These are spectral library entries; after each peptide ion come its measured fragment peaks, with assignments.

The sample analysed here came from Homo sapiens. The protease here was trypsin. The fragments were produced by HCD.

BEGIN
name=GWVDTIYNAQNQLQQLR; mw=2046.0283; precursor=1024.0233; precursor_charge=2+
# mass;Int.;Annotation
132.0811;63;
136.0755;188;imm. Y
159.0919;185;imm. W
169.0969;107;
175.1187;357;y1
215.1395;63;int(TI)
216.1133;111;a2
228.1345;120;
244.1079;753;b2
258.1067;83;
268.1657;66;
288.2026;110;y2
292.1306;58;
301.1866;73;
312.1550;68;
316.1510;80;int(VDT)
319.1603;58;
343.1767;225;b3
383.1927;209;
405.0349;67;
416.2620;359;y3
417.2596;63;
438.2319;73;
458.2445;162;
464.2213;90;
482.2263;61;
526.2628;60;
535.2713;204;
541.2407;86;b5-H2O
544.3265;344;
545.3231;104;
559.2498;257;b5
600.3163;62;
612.3383;58;
626.3329;74;
654.3260;95;b6-H2O
657.4075;200;y5
672.3349;200;b6
702.8280;57;
768.6926;56;
785.4630;120;y6
899.5032;317;y7
900.5062;420;
915.4725;208;
922.4061;74;
931.4130;602;
1027.5624;413;y8
1037.4797;288;
1069.5460;348;
1098.5999;485;y9
1183.5829;218;
1212.6415;372;y10
1213.6433;583;
1311.6393;93;
1358.7130;86;
1359.6604;185;
1366.5314;192;
1375.7061;893;y11
1376.7126;1000;y11 M+1
1378.6853;218;
1488.7963;117;y12
1489.7936;289;
1589.8239;75;y13
1594.6685;280;
END
Assignment confidence: very high, 99%

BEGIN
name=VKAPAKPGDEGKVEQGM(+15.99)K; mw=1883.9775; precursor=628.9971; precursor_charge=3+
# mass;Int.;Annotation
129.1022;1000;y1-H2O
141.1021;38;b3-H2O++
147.1127;21;y1
155.1180;21;
169.0971;81;int(AP)
182.1290;24;
183.1492;36;
200.1393;79;int(KA)
210.1241;22;
228.1344;252;
228.1699;253;b2
240.1340;56;int(APA)
281.1971;46;b3-H2O
297.1917;145;int(KAP)
299.2074;188;b3
325.1867;19;
351.1699;27;y3
368.2288;116;int(KAPA)
414.7331;20;y8-CH4SO++
415.2316;21;y4-CH4SO
446.7302;35;y8++
479.2245;40;y4
502.2480;18;y9-H2O++
511.2542;44;y9++
529.5992;77;y15+++
531.9481;21;
532.2803;31;
553.2778;106;y16+++
566.2894;34;int(PAKPGD)
574.6429;36;
584.2683;23;int(PGDEGK)
590.3042;29;
595.9769;103;y17+++
607.6657;87;precursor-CH4SO+++
608.2672;33;y5
608.3535;43;
613.8020;88;y12-CH4SO++
637.3248;25;
643.3387;29;y6-CH4SO
645.8025;111;y12++
677.8495;37;y13-CH4SO++
707.3392;65;y6
709.8503;81;y13++
713.3671;18;y14-CH4SO++
745.3729;43;y14++
753.3926;19;
761.8964;238;y15-CH4SO++
765.3698;21;
784.8976;34;y15-H2O++
788.4075;26;
788.9090;35;
793.8949;525;y15++
797.4153;244;y16-CH4SO++
820.4080;62;y16-H2O++
829.4131;597;y16++
864.4929;20;b9
880.4465;18;
892.4491;24;y8
893.4653;32;y17++
957.4929;19;y9-CH4SO
1021.4987;32;y9
1179.6044;19;
1226.5991;131;y12-CH4SO
1290.5984;252;y12
END
Assignment confidence: very high, 99%

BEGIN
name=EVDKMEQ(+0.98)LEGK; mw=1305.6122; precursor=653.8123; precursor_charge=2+
# mass;Int.;Annotation
129.1023;480;y1-H2O
130.0863;77;y1-NH3
147.1127;138;y1
157.1335;49;
183.1126;163;
185.1281;47;
186.1236;125;y2-H2O
187.1074;40;y2-NH3
201.1232;460;a2
204.1342;686;y2
209.0921;43;
211.1073;108;b2-H2O
226.1183;206;
229.1180;78;b2
244.1290;224;int(DK)
289.1620;35;
315.1657;196;y3-H2O
326.1338;72;b3-H2O
333.1761;190;y3
390.1329;57;int(MEQ(+0.98))
446.2616;159;y4
454.2299;41;b4-H2O
482.2453;169;y8++
503.2169;34;int(MEQ(+0.98)L)
537.2868;64;
539.7574;274;y9++
565.2625;53;
567.2570;59;
575.3035;151;y5
585.2681;128;b5-H2O
589.2914;125;y10++
603.2797;60;b5
631.3090;34;
633.2531;34;
635.8031;77;
636.2993;93;
644.8074;1000;precursor-H2O++
686.3331;57;y6-H2O
704.3451;317;y6
714.3080;55;b6-H2O
728.3303;40;
732.3217;58;b6
746.3372;41;
760.3438;55;
762.3356;38;
824.8680;34;
825.3578;44;
833.4790;44;
835.3854;540;y7
843.3523;88;b7-H2O
856.8707;58;
861.3660;65;b7
875.3887;55;
888.8688;38;
892.3909;52;
956.4355;44;b8-H2O
958.4559;36;
963.4802;155;y8
974.4482;46;b8
1078.5073;348;y9
1085.4813;60;b9-H2O
1103.4951;55;b9
1108.4585;34;
1160.5105;40;b10
END
Assignment confidence: very high, 99%

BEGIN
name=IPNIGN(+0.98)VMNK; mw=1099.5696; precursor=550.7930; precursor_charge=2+
# mass;Int.;Annotation
110.0721;87;
120.0814;397;
129.1027;304;y1-H2O
130.0865;93;y1-NH3
136.0761;567;
147.0476;110;
147.1134;151;y1
175.1195;74;
183.1495;120;a2
184.1087;53;int(PN-CO)
191.0739;45;
200.1397;84;
201.1236;79;
211.1447;106;b2
212.1035;444;int(PN)
213.0875;65;
226.1192;145;
233.1655;97;
239.0947;83;
244.1299;69;y2-NH3
253.1185;58;
261.1242;49;
261.1565;230;y2
279.1215;71;
283.1448;47;
288.2038;114;
325.1878;219;b3
330.9522;130;
332.9679;48;
333.1316;68;
346.9297;118;
364.9395;61;
376.1503;98;
391.2361;86;
392.1971;125;y3
401.2022;86;
401.7045;123;
403.2325;61;
406.9516;52;
410.2759;44;
430.9330;146;
450.7385;54;
451.2382;104;
475.2184;88;
480.2120;50;
485.7376;173;y9-NH3++
490.9560;137;
491.2668;198;y4
494.2513;1000;y9++
497.2373;91;int(PNIGN(+0.98))
532.7740;49;
539.2165;104;
588.3679;76;
610.2894;116;
624.3351;61;
638.2822;175;
663.3141;567;y6
665.3352;58;
776.3980;374;y7
850.3631;240;
873.4214;77;y8-NH3
890.4423;497;y8
987.4965;255;y9
1047.6403;80;
END
Assignment confidence: very high, 99%